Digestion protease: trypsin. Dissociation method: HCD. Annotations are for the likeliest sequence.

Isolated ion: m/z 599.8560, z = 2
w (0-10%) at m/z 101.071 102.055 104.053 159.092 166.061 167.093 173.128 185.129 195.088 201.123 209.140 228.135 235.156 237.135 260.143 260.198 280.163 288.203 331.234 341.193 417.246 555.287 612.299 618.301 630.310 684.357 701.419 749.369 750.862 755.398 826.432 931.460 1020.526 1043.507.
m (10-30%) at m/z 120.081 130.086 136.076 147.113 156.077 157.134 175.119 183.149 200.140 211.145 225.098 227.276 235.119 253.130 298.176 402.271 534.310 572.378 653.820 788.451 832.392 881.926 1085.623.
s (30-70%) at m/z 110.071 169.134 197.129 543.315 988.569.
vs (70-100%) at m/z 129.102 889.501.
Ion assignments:
147.11: y1 +K
260.20: y2 +I
331.23: y3 +A
402.27: y4 +A
572.38: y6 +GL
701.42: y7 +E
788.45: y8 +S
889.50: y9 +T
988.57: y10 +V
1085.62: y11 +P
543.32: y11 2+
211.15: b2 +IP
684.36: b7
129.10: y1-H2O
130.09: y1-NH3
534.31: y11-H2O 2+
183.15: a2
298.18: int(PVT)
102.06: Imm-E
Best candidate: IPVTSEGLAAIK
Estimated confidence: firm, 99%
Competing matches: -
Modifications: none | Molecular formula: C54H95N13O17 | Mass error: +0.5 ppm | Matched intensity: 46% | Bonds covered: 11 of 11 | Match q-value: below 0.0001